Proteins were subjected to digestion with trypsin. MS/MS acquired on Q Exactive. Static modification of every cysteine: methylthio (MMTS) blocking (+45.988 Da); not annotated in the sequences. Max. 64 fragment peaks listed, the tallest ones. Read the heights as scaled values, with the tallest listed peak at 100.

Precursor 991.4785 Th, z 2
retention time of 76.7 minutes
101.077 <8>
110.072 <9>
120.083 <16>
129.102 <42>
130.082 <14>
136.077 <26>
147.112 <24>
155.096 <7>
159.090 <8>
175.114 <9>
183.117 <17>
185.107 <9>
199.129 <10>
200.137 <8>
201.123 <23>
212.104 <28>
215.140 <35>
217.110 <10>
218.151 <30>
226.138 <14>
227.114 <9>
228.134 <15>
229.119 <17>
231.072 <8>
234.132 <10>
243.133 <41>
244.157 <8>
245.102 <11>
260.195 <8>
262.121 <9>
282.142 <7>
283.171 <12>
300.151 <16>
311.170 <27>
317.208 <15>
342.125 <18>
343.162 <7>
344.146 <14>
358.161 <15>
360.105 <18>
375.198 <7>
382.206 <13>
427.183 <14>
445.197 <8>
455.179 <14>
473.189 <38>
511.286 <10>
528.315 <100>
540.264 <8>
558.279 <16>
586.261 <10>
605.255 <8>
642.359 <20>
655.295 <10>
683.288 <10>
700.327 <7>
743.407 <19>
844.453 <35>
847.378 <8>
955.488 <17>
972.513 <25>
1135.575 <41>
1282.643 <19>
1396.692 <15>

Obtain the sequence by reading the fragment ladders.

A precursor at m/z 991.4785 with charge 2+ means a neutral mass of 1980.942 Da.

y ladder as read from the C-terminus, with water plus a proton (19.018) as the base:
y1 147.112: +128.094 = K
y2 218.151: +71.039 = A
y(n) 528.315: +310.164 = a gap, left open
y(n) 642.359: +114.044 = N
y(n) 743.407: +101.048 = T
y(n) 844.453: +101.046 = T
y(n) 972.513: +128.060 = Q
y(n) 1135.575: +163.062 = Y
y(n) 1282.643: +147.068 = F
y(n) 1396.692: +114.049 = N
Gap from the last y ion to MH+: 585.26 = a gap, left open

b ladder, starting at 1.007 for a proton, read from the N-terminus:
b2 243.133: +242.126 = possibly E + L/I, or K + N (order not shown)
b3 358.161: +115.028 = D
b4 473.189: +115.028 = D
b(n) 847.378: +374.189 = a gap, left open

From b 473.189, y 1396.692 and the neutral mass: 113.08 = L/I

Together the steps give (242.126 Da)DDLNFYQTTN(310.164 Da)AK, with each open stretch written as its mass. L stands for leucine or isoleucine, which have the same mass.

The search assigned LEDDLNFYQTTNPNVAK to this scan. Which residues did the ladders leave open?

242.126 Da is LE, whose residues add up to 242.127.
310.164 Da is PNV, whose residues add up to 310.164.
Total: 1980.943 Da calculated, 1980.942 Da from the precursor.

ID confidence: high
Peak identities:
  147.112 y1 +K
  218.151 y2 +A
  528.315 y5 +PNV
  642.359 y6 +N
  743.407 y7 +T
  844.453 y8 +T
  972.513 y9 +Q
  1135.575 y10 +Y
  1282.643 y11 +F
  1396.692 y12 +N
  243.133 b2 +LE
  358.161 b3 +D
  473.189 b4 +D
  847.378 b7 +LNF
  129.102 y1-H2O
  201.123 y2-NH3
  511.286 y5-NH3
  955.488 y9-NH3
  455.179 b4-H2O
  683.288 b6-NH3
  215.140 a2
  445.197 a4
  212.104 internal-NP
  228.134 internal-LN
  229.119 internal-DL
  262.121 internal-NF
  311.170 internal-PNV
  343.162 internal-DLN
  344.146 internal-DDL
  360.105 internal-EDD
  120.083 imm(F)
  136.077 imm(Y)